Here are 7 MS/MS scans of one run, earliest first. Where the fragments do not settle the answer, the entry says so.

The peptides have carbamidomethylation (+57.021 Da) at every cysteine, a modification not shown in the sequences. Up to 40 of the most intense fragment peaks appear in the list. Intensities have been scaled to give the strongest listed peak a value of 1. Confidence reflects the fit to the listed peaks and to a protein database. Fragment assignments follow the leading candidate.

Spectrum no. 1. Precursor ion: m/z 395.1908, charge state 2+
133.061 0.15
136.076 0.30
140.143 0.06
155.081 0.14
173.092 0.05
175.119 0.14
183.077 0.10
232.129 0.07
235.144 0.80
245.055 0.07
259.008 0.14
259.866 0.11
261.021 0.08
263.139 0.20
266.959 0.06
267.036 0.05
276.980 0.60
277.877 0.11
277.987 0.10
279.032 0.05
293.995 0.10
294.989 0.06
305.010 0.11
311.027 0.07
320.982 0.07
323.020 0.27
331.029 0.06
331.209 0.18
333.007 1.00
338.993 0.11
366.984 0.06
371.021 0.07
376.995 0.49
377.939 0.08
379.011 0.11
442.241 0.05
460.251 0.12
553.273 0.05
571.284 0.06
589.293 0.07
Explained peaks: 173.092 a2; 175.119 y1; 183.077 b2-H2O; 331.209 y3; 442.241 y4-H2O; 460.251 y4; 571.284 y5-H2O; 589.293 y5
Ranking:
1. EAEEGVR: 90%
Precursor mass error: +0.8 ppm; Matched intensity: 12%; Backbone bonds with an ion: 4 of 6

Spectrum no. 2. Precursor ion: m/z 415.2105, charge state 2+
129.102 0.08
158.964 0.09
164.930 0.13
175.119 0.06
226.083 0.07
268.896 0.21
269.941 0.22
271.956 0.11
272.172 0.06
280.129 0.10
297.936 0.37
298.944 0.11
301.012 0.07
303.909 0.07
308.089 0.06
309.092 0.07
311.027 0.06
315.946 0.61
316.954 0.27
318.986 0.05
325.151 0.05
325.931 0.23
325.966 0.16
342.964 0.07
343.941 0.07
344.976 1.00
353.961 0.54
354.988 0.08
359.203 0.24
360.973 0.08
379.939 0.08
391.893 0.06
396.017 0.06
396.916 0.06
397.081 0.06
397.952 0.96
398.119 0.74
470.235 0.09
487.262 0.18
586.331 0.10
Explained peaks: 175.119 y1; 226.083 b2-H2O; 272.172 y2; 325.151 b3-H2O; 359.203 y3; 470.235 y4-NH3; 487.262 y4; 586.331 y5
Ranking:
1. ENVQSPR: 90%
Precursor mass error: -3.1 ppm; Matched intensity: 11%; Backbone bonds with an ion: 5 of 6

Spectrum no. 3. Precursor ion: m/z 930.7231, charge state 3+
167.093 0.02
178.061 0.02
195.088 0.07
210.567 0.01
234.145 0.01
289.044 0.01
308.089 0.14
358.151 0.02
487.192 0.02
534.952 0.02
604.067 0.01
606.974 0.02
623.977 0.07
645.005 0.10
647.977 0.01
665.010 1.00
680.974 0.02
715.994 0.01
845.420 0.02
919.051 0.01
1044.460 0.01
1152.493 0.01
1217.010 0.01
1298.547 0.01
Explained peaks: 167.093 a2; 195.088 b2; 234.145 y2; 358.151 b3; 487.192 b4; 1044.460 y11; 1152.493 y24++; 1217.010 y25++; 1298.547 y26++
Ranking:
1. GHYESGSGQTSGFGQHESGSGQSSGYSK: 60%

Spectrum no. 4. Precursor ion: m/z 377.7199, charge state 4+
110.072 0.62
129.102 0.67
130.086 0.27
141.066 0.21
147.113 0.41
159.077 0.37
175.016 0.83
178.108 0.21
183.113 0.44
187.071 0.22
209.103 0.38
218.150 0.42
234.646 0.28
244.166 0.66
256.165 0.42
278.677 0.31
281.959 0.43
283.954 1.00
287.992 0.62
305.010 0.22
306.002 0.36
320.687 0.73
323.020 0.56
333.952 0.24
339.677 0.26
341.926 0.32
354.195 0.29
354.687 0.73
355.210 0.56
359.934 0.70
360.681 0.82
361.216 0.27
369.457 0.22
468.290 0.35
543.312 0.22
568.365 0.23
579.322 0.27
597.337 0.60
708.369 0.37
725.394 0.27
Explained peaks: 110.072 imm H; 129.102 b2++; 130.086 y1-NH3; 147.113 y1; 178.108 y3++; 218.150 y2; 278.677 b5++; 354.195 y6-H2O++; 354.687 y6-NH3++; 355.210 y3; 468.290 y4; 579.322 y5-H2O; 597.337 y5; 708.369 y6-NH3; 725.394 y6
Ranking:
1. KKLDAQVQELHAK: 99%
Precursor mass error: -0.9 ppm; Matched intensity: 36%; Backbone bonds with an ion: 8 of 12

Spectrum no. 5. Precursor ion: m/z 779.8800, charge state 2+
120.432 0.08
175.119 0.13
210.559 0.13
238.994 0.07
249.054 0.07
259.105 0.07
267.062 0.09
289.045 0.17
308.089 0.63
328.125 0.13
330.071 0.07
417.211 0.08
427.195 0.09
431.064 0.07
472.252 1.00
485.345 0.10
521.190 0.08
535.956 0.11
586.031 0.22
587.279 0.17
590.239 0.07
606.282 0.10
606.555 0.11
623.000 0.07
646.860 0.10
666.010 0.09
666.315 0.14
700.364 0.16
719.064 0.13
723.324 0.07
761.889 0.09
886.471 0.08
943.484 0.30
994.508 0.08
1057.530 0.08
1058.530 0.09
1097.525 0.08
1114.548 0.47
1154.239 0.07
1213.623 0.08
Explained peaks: 175.119 y1; 259.105 b4; 328.125 b5-H2O; 427.195 b6-H2O; 472.252 y4; 587.279 y5; 700.364 y6; 886.471 y8; 943.484 y9; 1057.530 y10; 1058.530 y10 iso1; 1097.525 y11-NH3; 1114.548 y11; 1213.623 y12
Ranking:
1. SGGGSVGNGSVLDPAER: 99%
Precursor mass error: +4.6 ppm; Matched intensity: 49%; Backbone bonds with an ion: 10 of 16

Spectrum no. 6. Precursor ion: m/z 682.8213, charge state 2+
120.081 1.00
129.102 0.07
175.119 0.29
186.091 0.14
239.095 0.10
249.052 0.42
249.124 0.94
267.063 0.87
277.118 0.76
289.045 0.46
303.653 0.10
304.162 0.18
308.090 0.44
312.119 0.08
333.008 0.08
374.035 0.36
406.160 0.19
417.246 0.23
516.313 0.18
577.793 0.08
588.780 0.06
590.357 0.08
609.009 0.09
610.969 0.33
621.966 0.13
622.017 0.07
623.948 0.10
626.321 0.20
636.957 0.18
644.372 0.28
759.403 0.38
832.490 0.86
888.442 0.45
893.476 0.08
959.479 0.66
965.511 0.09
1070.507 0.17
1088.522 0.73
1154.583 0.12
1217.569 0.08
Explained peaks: 120.081 imm F; 175.119 y1; 249.124 a2; 277.118 b2; 304.162 y2; 406.160 b3; 417.246 y3; 516.313 y4; 644.372 y5; 759.403 y6; 888.442 y7; 959.479 y8; 1070.507 y9-H2O; 1088.522 y9; 1217.569 y10
Ranking:
1. FEEAEDQVLER: 99%
Precursor mass error: +1.8 ppm; Matched intensity: 54%; Backbone bonds with an ion: 10 of 10

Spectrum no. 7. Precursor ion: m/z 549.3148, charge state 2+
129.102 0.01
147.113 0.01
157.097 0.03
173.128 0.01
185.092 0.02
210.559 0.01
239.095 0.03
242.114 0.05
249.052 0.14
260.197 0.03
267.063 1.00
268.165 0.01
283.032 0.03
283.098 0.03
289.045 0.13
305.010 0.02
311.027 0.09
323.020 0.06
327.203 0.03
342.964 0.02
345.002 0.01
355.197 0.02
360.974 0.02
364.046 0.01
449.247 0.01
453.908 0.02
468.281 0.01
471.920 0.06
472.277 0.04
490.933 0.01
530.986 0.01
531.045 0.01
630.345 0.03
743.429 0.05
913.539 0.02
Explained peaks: 129.102 y1-H2O; 147.113 y1; 157.097 a2; 185.092 b2; 242.114 b3; 260.197 y2; 327.203 a4; 355.197 b4; 468.281 b5; 472.277 y4; 630.345 y6; 743.429 y7; 913.539 y9
Ranking:
1. SPGLLGTPDLK: 99%
Precursor mass error: +2.0 ppm; Matched intensity: 18%; Backbone bonds with an ion: 7 of 10

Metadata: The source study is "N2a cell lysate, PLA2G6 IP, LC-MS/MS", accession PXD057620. The material is from Mus musculus. The study asks how the Parkinson's disease gene PLA2G6 maintains ER-mitochondria contacts. To find its binding partners, PLA2G6 was immunoprecipitated from mouse N2a neuroblastoma cell lysates, with an IgG pull-down as negative control, and the bound proteins were identified by LC-MS/MS. The sample: strain: N2a; material: cell lysate; treatment: IgG control pull-down; medium: DMEM with 10% fetal bovine serum; extract: co-immunoprecipitation, in-gel trypsin digest. The peptides result from digestion with trypsin. Acquisition details: instrument Q Exactive, fragmentation HCD.